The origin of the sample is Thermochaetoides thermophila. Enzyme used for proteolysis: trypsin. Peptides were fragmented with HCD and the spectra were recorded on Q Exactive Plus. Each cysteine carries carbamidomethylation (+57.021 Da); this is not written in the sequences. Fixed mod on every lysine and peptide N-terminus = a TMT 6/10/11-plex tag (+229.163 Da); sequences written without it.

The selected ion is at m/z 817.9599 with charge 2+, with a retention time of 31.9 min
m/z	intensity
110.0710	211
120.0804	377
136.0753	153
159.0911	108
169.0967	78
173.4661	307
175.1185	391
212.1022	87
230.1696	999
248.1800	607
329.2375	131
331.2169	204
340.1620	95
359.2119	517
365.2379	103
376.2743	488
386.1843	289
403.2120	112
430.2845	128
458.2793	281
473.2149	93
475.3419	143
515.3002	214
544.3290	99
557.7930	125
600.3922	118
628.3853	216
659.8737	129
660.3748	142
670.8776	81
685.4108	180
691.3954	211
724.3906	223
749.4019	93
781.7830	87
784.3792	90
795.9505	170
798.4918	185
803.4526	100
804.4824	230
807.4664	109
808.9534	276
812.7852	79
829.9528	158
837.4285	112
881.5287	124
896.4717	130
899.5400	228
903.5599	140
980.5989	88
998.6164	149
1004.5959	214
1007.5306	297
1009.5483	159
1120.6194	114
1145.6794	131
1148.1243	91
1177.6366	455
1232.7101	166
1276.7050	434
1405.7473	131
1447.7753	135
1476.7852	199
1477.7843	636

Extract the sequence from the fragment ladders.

The 2+ precursor at m/z 817.9599 corresponds to a neutral mass of 1633.905 Da.

Beginning at water plus a proton (19.018), read the y ions from the C-terminus:
y1 175.1185: +156.1007 = R
y3 403.2120: +228.0935 = tentatively D + L/I, or E + V, or M + P, or N + N, order unknown
y? 837.4285: +434.2165 = a gap (residues unknown)
y? 1007.5306: +170.1021 = tentatively A + V, or G + L/I, order unknown
y? 1120.6194: +113.0888 = L/I
y? 1177.6366: +57.0172 = G
y? 1276.7050: +99.0684 = V
The last y ion falls 358.21 short of MH+, which corresponds to E with the terminal +229.16

b ladder, read from the N-terminal end, beginning with a proton (1.007):
b1 359.2119: +358.2046 = E with the terminal +229.16
b2 458.2793: +99.0674 = V
b3 515.3002: +57.0209 = G
b4 628.3853: +113.0851 = L/I
b5 685.4108: +57.0255 = G
b6 798.4918: +113.0810 = L/I
b7 899.5400: +101.0482 = T
b8 998.6164: +99.0764 = V
b9 1145.6794: +147.0630 = F
b10 1232.7101: +87.0307 = S
Last b ion to whole peptide (MH+, less water): 384.19 = a gap (residues unknown)

Putting the steps together: EVGLGLTVFS[gap 228.0935]R. This is not a full sequence. Any L could be I.

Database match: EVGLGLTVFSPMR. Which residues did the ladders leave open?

PM accounts for the 228.0935 gap (calc. 228.093).
Peptide mass: 1633.906 Da (calculated).

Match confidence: very high
Assignments: tag ion at 230.1696, b1 at 359.2119, y11 at 1177.6366, y12 at 1276.7050, y1 at 175.1185, Imm-F at 120.0804, y9 at 1007.5306, y3-NH3 at 386.1843, b2 at 458.2793, precursor-H2O^2+ at 808.9534, b7 at 899.5400, b4 at 628.3853, b3 at 515.3002, a1 at 331.2169, b6 at 798.4918, b5 at 685.4108, b10 at 1232.7101, b8 at 998.6164, b9 at 1145.6794, a2 at 430.2845, b7-H2O at 881.5287, a4 at 600.3922, y10 at 1120.6194, y7 at 837.4285, y3 at 403.2120, y4-NH3 at 473.2149, b8-H2O at 980.5989